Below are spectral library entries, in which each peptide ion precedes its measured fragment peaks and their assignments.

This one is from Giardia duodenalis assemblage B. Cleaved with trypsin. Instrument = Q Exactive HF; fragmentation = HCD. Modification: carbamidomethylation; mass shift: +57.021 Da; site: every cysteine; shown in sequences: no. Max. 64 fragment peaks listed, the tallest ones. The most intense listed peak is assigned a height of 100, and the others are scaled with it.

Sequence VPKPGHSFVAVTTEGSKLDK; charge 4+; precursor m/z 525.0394
147.113	64	y1+
157.134	31	?
159.077	18	?
169.134	27	a2+
171.113	22	?
173.129	32	?
175.119	63	?
180.102	39	?
185.165	51	?
197.129	28	b2+
201.124	34	?
203.103	19	?
204.134	31	?
207.113	27	?
215.140	18	?
223.108	22	?
226.155	63	?
235.107	20	?
259.148	20	?
262.139	19	y2+
302.338	43	?
307.143	49	?
324.190	22	y6++
375.228	32	y3+
376.200	20	?
411.733	21	?
425.733	45	b8++
434.725	28	?
439.235	30	y8++
456.257	18	?
459.263	33	?
461.255	39	?
461.750	26	?
479.263	18	?
489.762	20	y9++
500.274	21	y19++++
500.522	20	y19++++ isotope
510.786	82	b10++
515.278	27	?
558.335	21	?
560.324	23	b11++
585.300	61	?
587.316	31	?
591.647	31	y17+++
593.818	39	?
625.312	23	internal-PGHSFV
647.370	100	y6+
662.317	35	?
686.778	19	?
696.343	43	?
705.396	19	?
729.369	26	?
758.408	19	y7-H2O+
776.419	52	y7+
787.461	31	?
832.429	32	?
833.443	18	b8-NH3+
834.443	25	?
835.440	58	?
877.469	64	y8+
878.462	23	y17-NH3++
886.961	31	y17++
921.516	20	?
978.510	70	y9+
Confidence in the match: confident